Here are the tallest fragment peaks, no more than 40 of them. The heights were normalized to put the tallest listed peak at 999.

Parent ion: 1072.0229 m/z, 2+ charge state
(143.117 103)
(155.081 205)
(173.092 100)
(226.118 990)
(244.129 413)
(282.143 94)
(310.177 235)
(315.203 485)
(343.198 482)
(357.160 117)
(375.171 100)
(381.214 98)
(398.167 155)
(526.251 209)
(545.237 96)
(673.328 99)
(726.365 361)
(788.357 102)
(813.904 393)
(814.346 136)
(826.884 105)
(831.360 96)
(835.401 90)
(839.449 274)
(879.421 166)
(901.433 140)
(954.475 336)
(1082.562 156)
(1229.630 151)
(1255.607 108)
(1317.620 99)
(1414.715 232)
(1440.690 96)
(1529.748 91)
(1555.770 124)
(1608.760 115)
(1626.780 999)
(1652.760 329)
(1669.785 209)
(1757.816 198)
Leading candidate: no confident match

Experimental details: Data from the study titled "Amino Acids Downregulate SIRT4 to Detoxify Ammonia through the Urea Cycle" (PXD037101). Origin (species): Mus musculus. Experimental condition: material: liver; extract: carbamyl-lysine peptide immunoenrichment. Protein digestion was performed with trypsin. Recorded with HCD fragmentation (instrument: Orbitrap Fusion Lumos).